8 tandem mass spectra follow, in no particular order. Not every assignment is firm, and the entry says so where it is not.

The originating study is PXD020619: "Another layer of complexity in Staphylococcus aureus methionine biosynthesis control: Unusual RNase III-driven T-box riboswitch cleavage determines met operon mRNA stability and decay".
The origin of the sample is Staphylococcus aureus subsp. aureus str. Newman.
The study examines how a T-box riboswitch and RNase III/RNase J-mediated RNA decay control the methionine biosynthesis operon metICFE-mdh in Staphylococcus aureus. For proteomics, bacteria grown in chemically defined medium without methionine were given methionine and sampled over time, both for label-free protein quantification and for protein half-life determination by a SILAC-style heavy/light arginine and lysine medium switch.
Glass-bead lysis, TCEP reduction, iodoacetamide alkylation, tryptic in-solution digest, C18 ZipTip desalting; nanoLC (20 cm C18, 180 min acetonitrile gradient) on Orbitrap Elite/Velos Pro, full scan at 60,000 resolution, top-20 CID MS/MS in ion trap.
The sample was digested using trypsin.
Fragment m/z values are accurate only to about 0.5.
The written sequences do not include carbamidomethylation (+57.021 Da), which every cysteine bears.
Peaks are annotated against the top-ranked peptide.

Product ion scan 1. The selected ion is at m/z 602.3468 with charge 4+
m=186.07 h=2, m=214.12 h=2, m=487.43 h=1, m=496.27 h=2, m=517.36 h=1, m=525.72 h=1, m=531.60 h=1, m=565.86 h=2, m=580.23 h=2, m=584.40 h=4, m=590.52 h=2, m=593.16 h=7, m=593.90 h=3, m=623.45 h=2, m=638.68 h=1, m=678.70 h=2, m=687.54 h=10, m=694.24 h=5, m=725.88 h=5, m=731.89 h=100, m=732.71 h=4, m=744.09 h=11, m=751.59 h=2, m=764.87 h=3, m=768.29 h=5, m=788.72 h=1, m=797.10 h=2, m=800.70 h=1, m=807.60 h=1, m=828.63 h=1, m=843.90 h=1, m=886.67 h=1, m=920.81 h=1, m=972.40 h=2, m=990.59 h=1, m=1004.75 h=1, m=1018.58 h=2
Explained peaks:
623.45	y(10)^2+
744.09	y(12)^2+
694.24	y(17)^3+
731.89	y(18)^3+
590.52	b(15)^3+
186.07	a(2)
687.54	y(11)^2+ or b(12)-H2O^2+
Rank 1: NVIK(+8)EQSLLQDDK(+8)QIEQIIK(+8)
Probability correct: 99%

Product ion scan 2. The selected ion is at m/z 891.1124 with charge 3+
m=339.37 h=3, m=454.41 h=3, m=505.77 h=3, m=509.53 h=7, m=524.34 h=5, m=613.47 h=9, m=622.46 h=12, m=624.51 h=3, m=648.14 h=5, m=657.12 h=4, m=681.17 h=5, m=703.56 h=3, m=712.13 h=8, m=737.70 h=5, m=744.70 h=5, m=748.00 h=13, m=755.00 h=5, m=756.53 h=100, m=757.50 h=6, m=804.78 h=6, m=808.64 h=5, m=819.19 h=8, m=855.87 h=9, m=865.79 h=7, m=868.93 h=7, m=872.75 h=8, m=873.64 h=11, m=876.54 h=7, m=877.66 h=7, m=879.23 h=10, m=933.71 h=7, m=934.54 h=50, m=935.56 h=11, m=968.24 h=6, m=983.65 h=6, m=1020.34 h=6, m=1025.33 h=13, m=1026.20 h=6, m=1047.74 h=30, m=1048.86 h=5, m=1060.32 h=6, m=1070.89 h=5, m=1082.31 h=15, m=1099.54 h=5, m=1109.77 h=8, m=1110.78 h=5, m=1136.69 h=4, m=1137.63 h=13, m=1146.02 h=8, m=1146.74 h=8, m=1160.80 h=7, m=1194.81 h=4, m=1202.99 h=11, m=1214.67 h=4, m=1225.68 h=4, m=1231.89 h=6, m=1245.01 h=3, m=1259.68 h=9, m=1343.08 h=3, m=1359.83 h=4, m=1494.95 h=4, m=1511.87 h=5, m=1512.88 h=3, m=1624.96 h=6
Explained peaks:
934.54	y(8)
1047.74	y(9)
1160.80	y(10)
1231.89	y(11)
1359.83	y(12)
968.24	y(17)^2+
1025.33	y(18)^2+
1082.31	y(19)^2+
1146.02	y(20)^2+
509.53	b(5)
622.46	b(6)
737.70	b(7)
983.65	b(9)
1225.68	b(11)
613.47	b(11)^2+
657.12	b(12)^2+
1511.87	b(14)
756.53	b(14)^2+
1624.96	b(15)
648.14	b(12)-H2O^2+
712.13	b(13)-H2O^2+
1202.99	y(21)^2+ or b(22)^2+
935.56	y(8) 13C
1048.86	y(9) 13C
1512.88	b(14) 13C
Rank 1: PGIIQIDDMNQSQALIGNNDEHLK(+8)
Probability correct: 99%

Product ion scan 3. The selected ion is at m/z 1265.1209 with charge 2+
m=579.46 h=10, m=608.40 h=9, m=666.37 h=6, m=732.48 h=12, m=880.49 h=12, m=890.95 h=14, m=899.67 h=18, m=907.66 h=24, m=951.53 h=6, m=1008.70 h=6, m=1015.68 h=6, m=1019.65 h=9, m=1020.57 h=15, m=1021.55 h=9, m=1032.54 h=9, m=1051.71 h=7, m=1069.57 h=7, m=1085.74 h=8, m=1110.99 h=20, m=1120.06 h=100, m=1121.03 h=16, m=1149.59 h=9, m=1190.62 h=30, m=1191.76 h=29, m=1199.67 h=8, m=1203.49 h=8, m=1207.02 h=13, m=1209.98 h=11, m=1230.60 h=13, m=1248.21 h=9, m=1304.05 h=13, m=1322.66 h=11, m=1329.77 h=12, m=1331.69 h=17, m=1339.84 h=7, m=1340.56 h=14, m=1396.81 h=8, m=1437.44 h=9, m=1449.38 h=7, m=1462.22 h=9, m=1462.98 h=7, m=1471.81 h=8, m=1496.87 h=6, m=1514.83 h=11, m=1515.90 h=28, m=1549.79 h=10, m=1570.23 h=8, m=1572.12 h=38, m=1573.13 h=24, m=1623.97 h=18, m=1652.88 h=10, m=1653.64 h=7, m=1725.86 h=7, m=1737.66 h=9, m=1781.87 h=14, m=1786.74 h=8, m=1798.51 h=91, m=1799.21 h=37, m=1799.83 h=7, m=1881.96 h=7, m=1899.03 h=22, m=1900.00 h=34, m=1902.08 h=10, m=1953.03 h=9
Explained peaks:
907.66	y(8)
1020.57	y(9)
1190.62	y(11)
1304.05	y(12)
1514.83	y(14)
1572.12	y(15)
899.67	y(17)^2+
1899.03	y(18)
1120.06	y(21)^2+
1199.67	y(22)^2+
732.48	b(6)
1015.68	b(9)
1339.84	b(12)
1396.81	b(13)
1496.87	y(14)-H2O
1881.96	y(18)-NH3
1322.66	b(12)-NH3
1021.55	y(9) 13C
1573.13	y(15) 13C
Rank 1: MCPIETPEGPNIGLINSLSSYAR(+10)
Probability correct: 90%
Also possible: MCPLETPEGPNIGLINSLSSYAR(+10) (5%)
Mass alone cannot separate the I and L versions.

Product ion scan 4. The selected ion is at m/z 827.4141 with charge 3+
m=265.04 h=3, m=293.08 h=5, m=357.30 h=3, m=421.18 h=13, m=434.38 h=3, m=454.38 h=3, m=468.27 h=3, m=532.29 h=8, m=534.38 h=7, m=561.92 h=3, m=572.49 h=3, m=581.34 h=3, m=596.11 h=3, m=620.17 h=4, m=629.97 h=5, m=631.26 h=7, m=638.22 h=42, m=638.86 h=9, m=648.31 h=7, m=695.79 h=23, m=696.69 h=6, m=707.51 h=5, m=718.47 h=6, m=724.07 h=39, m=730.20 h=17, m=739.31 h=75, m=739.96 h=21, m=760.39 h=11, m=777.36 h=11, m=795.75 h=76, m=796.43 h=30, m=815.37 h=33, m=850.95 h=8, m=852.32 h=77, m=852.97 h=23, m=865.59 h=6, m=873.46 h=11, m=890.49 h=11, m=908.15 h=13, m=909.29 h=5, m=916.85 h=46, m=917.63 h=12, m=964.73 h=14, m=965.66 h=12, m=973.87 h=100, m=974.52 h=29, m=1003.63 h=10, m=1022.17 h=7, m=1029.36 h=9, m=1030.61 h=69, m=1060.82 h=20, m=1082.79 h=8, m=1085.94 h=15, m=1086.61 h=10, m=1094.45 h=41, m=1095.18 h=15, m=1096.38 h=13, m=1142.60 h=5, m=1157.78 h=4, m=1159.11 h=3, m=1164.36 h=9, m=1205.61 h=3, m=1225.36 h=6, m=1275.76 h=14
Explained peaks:
434.38	y(3)
964.73	y(8)
1275.76	y(11)
638.22	y(11)^2+
695.79	y(12)^2+
739.31	y(13)^2+
795.75	y(14)^2+
852.32	y(15)^2+
916.85	y(16)^2+
973.87	y(17)^2+
1030.61	y(18)^2+
1094.45	y(19)^2+
1159.11	y(20)^2+
293.08	b(2)
421.18	b(3)
534.38	b(4)
648.31	b(5)
777.36	b(6)
890.49	b(7)
1003.63	b(8)
1205.61	b(10)
908.15	y(16)-H2O^2+
631.26	b(5)-NH3
760.39	b(6)-NH3
873.46	b(7)-NH3
265.04	a(2)
532.29	y(4)-NH3 or y(9)^2+
Rank 1: YEQLNELLSDPDVVNDSDK(+8)LR(+10)
Probability correct: 99%

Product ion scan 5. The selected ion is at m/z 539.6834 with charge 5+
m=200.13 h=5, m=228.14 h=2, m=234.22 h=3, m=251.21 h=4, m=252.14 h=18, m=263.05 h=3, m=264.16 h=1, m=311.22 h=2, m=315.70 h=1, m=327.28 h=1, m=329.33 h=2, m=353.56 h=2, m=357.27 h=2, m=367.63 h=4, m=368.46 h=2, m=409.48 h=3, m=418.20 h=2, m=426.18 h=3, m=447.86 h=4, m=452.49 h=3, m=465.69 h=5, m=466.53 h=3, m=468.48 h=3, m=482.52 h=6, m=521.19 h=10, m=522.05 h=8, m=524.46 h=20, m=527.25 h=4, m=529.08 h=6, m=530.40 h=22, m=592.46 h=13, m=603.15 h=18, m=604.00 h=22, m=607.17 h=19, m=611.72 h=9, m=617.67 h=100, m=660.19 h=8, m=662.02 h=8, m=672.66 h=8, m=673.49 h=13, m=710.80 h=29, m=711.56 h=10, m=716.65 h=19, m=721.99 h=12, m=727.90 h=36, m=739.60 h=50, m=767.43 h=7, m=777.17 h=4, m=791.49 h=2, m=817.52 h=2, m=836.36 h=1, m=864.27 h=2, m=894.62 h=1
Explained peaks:
252.14	y(2)
228.14	b(2)
673.49	b(20)^3+
727.90	b(21)^3+
234.22	y(2)-H2O
311.22	b(3)-H2O
200.13	a(2)
Rank 1: NLTGHGVGLSLHEAPAHVLNYFDPK(+8)
Probability correct: 75%

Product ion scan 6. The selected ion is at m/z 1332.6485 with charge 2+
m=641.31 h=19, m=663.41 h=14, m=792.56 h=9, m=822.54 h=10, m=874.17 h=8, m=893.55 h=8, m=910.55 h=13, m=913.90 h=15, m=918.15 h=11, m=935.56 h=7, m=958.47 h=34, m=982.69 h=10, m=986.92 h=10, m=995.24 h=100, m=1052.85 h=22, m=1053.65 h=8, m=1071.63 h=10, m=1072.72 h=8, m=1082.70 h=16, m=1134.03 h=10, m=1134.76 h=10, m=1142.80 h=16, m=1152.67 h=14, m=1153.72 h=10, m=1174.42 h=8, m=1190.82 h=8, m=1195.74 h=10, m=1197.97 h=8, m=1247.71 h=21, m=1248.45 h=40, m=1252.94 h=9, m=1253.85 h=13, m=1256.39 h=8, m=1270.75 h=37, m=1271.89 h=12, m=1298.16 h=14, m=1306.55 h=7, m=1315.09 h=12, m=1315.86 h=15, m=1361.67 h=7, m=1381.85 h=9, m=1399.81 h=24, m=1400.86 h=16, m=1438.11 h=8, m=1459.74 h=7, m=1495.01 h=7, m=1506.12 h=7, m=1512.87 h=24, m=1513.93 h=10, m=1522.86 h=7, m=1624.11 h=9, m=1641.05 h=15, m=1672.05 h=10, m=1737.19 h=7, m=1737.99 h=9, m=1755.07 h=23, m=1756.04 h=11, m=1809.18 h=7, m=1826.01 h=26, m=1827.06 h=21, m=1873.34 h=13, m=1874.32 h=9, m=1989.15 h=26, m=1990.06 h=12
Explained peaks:
663.41	y(5)
792.56	y(6)
958.47	y(7)
1071.63	y(8)
1142.80	y(9)
1270.75	y(10)
1399.81	y(11)
1512.87	y(12)
1641.05	y(13)
1755.07	y(14)
1826.01	y(15)
1989.15	y(16)
995.24	y(16)^2+
1052.85	y(17)^2+
1190.82	y(19)^2+
910.55	b(8)
1152.67	b(10)
1522.86	b(13)
1174.42	b(20)^2+
1381.85	y(11)-H2O
1495.01	y(12)-H2O
1737.99	y(14)-NH3
822.54	b(7)-NH3
893.55	b(8)-NH3
1247.71	b(11)-H2O or y(20)^2+
1072.72	y(8) 13C
1153.72	b(10) 13C
1271.89	y(10) 13C
1400.86	y(11) 13C
1513.93	y(12) 13C
1756.04	y(14) 13C
1827.06	y(15) 13C
1990.06	y(16) 13C
Rank 1: AVNLYDYANQLEQALR(+10)ESEEYK(+8)
Probability correct: 99%

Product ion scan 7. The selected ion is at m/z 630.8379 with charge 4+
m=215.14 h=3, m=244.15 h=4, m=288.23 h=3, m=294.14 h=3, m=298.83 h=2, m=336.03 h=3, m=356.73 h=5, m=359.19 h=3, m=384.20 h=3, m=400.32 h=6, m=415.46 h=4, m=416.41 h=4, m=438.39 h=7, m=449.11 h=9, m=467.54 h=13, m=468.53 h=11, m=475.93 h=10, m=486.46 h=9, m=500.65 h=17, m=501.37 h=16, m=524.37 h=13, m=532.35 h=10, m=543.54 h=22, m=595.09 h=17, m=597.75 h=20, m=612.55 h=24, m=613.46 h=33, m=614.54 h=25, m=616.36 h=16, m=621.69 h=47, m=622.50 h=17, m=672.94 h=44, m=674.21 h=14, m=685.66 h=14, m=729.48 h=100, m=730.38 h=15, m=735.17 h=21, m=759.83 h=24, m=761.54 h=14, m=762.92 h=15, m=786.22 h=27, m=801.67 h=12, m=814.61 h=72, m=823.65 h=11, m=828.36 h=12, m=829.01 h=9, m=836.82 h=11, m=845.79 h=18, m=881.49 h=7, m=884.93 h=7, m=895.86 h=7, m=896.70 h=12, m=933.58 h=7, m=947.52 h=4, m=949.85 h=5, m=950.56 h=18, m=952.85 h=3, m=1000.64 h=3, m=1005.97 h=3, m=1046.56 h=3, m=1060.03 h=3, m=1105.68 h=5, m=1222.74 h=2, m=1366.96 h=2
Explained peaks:
400.32	y(3)
501.37	y(4)
616.36	y(5)
730.38	y(6)
950.56	y(8)
475.93	y(8)^2+
532.35	y(9)^2+
896.70	y(16)^2+
672.94	b(12)^2+
449.11	b(12)^3+
786.22	b(14)^2+
524.37	b(14)^3+
814.61	b(15)^2+
543.54	b(15)^3+
597.75	b(16)^3+
674.21	b(18)^3+
1046.56	y(9)-NH3
729.48	b(6) or b(13)^2+
Rank 1: VK(+8)EIK(+8)DNPAAYVLLGYNDTTNR(+10)
Probability correct: 99%

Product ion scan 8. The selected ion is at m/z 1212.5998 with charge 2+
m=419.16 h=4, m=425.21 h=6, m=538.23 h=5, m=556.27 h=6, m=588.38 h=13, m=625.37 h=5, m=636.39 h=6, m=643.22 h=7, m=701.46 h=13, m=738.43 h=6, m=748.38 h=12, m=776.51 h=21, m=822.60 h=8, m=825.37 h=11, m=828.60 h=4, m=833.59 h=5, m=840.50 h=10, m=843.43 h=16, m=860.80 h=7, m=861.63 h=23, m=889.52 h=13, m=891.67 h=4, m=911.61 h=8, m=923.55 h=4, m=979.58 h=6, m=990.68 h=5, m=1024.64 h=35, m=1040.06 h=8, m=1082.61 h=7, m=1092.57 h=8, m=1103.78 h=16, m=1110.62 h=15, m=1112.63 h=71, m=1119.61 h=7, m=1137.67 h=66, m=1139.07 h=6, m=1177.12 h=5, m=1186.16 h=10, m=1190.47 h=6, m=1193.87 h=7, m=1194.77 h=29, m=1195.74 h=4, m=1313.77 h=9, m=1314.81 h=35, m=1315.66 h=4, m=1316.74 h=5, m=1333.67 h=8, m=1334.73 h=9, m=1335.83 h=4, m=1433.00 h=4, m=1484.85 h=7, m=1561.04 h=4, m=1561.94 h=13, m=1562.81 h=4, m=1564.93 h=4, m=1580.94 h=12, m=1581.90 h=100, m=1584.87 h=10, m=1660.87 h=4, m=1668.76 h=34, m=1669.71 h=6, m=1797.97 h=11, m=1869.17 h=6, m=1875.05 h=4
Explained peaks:
840.50	y(7)
1082.61	y(9)
1314.81	y(11)
1484.85	y(13)
1581.90	y(14)
1668.76	y(15)
1797.97	y(16)
1112.63	y(20)^2+
556.27	b(5)
843.43	b(8)
1110.62	b(11)
1584.87	b(15)
822.60	y(7)-H2O
1564.93	y(14)-NH3
990.68	y(18)-H2O^2+
1103.78	y(20)-H2O^2+
538.23	b(5)-H2O
738.43	b(7)-H2O
825.37	b(8)-H2O
979.58	b(10)-H2O
1092.57	b(11)-H2O
1315.66	y(11) 13C
1669.71	y(15) 13C
Rank 1: LSPEEAESPGITMEITEELVNK(+8)
Probability correct: 90%